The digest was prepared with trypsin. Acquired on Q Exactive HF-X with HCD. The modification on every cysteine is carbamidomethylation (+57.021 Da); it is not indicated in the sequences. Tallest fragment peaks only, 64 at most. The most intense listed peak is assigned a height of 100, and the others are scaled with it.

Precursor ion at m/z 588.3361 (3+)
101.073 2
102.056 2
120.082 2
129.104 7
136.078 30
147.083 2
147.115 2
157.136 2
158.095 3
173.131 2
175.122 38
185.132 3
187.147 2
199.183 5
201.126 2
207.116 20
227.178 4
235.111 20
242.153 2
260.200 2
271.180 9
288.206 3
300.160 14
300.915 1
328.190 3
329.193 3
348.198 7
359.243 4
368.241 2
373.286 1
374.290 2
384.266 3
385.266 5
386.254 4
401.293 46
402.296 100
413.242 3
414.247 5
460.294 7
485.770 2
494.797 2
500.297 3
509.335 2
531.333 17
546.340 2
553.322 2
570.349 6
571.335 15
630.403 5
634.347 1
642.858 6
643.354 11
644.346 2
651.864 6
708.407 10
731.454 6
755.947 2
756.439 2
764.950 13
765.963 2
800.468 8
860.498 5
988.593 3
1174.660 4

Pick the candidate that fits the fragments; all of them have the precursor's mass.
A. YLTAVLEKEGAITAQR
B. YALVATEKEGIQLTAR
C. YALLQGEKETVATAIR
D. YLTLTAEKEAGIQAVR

Best fit: C
Count of matched b and y ions: 2 for A, 7 for B, 17 for C and 2 for D.

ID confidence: 0.99
Marked peaks:
mz,ion
175.122,y1
136.078,imm. Y
235.111,b2
207.116,a2
531.333,y5
571.335,b5-H2O
764.950,y14^2+
643.354,b12-H2O^2+
708.407,y13^2+
271.180,y2-NH3
800.468,y15^2+
348.198,b3
460.294,y4
642.858,y12-H2O^2+
651.864,y12^2+
731.454,y7
630.403,y6
860.498,y8
199.183,internal-LL-CO
359.243,y3
227.178,internal-LL
1174.660,y11
288.206,y2
185.132,internal-AL
988.593,y9
158.095,y1-NH3
755.947,y14-H2O^2+
242.153,internal-LQ
101.073,imm. Q
494.797,y9^2+
157.136,internal-AL-CO
756.439,y14-NH3^2+
201.126,internal-TV
102.056,imm. E
173.131,internal-TV-CO